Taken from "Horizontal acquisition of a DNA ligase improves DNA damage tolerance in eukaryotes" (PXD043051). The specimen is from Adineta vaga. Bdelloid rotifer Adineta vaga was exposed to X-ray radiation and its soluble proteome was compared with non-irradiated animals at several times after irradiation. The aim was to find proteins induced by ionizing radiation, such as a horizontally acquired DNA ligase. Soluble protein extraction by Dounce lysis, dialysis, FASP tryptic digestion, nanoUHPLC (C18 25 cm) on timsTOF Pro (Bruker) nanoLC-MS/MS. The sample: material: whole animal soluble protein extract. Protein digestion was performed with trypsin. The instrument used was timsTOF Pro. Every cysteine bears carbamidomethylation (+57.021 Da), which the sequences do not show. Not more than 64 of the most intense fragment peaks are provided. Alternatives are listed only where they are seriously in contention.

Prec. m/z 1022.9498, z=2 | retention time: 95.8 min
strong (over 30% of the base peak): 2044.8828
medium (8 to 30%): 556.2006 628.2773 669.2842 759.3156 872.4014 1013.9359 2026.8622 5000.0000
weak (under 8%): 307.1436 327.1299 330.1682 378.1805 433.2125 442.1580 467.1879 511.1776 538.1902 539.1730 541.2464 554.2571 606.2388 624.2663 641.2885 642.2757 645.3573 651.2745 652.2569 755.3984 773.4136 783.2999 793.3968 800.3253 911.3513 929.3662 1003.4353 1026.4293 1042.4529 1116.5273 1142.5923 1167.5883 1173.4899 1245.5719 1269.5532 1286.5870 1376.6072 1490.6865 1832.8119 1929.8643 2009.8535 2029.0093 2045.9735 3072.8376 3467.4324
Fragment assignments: prec at 2044.8828, b6 at 669.2842, y6 at 759.3156, y5 at 628.2773, b5 at 556.2006, y7 at 872.4014, prec-18^2+ at 1013.9359, y11 at 1376.6072, b7 at 800.3253, y9 at 1116.5273, b9 at 1042.4529, y10 at 1245.5719, y8 at 1003.4353, b8 at 929.3662, b6-17 at 652.2569, b5-17 at 539.1730, y3 at 378.1805, y4 at 541.2464, y16 at 1929.8643, b10 at 1173.4899, b4 at 442.1580, a6 at 641.2885, b11 at 1286.5870, b8-18 at 911.3513, b6-18 at 651.2745, b7-17 at 783.2999, PNDNL internal at 554.2571, y2 at 307.1436, y15 at 1832.8119, b3 at 327.1299, b11-17 at 1269.5532, b5-18 at 538.1902
Candidate: DPNDNLMELMIMSYACK (0.99)
Monoisotopic mass: 2043.8774 Da | Error: +3.7 ppm | Intensity explained: 79% | Cleavages seen: 15 of 16 | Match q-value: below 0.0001 | Order taken from the database: C16-K17